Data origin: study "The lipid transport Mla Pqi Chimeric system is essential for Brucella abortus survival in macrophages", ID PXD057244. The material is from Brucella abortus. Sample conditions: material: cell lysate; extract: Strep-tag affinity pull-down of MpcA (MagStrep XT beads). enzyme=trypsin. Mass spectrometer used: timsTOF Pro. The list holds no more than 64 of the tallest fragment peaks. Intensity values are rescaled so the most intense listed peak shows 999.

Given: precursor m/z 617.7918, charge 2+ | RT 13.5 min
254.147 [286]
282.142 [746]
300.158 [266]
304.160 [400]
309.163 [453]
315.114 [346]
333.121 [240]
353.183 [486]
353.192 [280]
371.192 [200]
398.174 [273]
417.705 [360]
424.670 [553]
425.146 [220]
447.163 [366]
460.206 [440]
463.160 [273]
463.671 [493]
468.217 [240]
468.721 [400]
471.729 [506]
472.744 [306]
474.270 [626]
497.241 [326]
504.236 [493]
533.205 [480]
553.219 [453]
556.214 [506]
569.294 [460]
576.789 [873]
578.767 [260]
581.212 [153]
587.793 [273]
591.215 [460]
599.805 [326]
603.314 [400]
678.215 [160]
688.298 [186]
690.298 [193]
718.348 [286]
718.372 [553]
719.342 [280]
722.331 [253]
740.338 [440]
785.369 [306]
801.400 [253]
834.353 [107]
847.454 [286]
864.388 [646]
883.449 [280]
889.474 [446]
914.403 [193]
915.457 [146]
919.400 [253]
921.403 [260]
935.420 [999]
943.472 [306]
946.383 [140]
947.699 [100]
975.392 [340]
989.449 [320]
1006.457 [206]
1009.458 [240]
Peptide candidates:
* EVAAM(+15.99)NEGIER | 0.99
Elemental formula: C49H83N15O20S | Bonds covered: 6 of 10 | Source protein: Kinesin (BruAb1_1029, Q57DA5) | Protein positions: 281-291 | Species: Brucella abortus | Measured neutral mass: 1233.569 Da | Order not fixed by the main ion series: E1-V2, M5-N6, G8-I9, E10-R11
Interpreted peaks:
254.147 [286] = unassigned
282.142 [746] = b3-H2O
300.158 [266] = b3
304.160 [400] = y2
309.163 [453] = unassigned
315.114 [346] = unassigned
333.121 [240] = int(AM(+15.99)N)
353.183 [486] = b4-H2O
353.192 [280] = unassigned
371.192 [200] = b4
398.174 [273] = unassigned
417.705 [360] = unassigned
424.670 [553] = unassigned
425.146 [220] = unassigned
447.163 [366] = unassigned
460.206 [440] = unassigned
463.160 [273] = unassigned
463.671 [493] = unassigned
468.217 [240] = y8++
468.721 [400] = unassigned
471.729 [506] = unassigned
472.744 [306] = unassigned
474.270 [626] = y4
497.241 [326] = unassigned
504.236 [493] = unassigned
533.205 [480] = unassigned
553.219 [453] = unassigned
556.214 [506] = unassigned
569.294 [460] = unassigned
576.789 [873] = unassigned
578.767 [260] = unassigned
581.212 [153] = unassigned
587.793 [273] = unassigned
591.215 [460] = unassigned
599.805 [326] = unassigned
603.314 [400] = y5
678.215 [160] = unassigned
688.298 [186] = unassigned
690.298 [193] = unassigned
718.348 [286] = unassigned
718.372 [553] = unassigned
719.342 [280] = unassigned
722.331 [253] = unassigned
740.338 [440] = unassigned
785.369 [306] = unassigned
801.400 [253] = unassigned
834.353 [107] = unassigned
847.454 [286] = unassigned
864.388 [646] = y7
883.449 [280] = unassigned
889.474 [446] = unassigned
914.403 [193] = b9-NH3
915.457 [146] = unassigned
919.400 [253] = unassigned
921.403 [260] = unassigned
935.420 [999] = y8
943.472 [306] = unassigned
946.383 [140] = unassigned
947.699 [100] = unassigned
975.392 [340] = unassigned
989.449 [320] = y9-NH3
1006.457 [206] = y9
1009.458 [240] = unassigned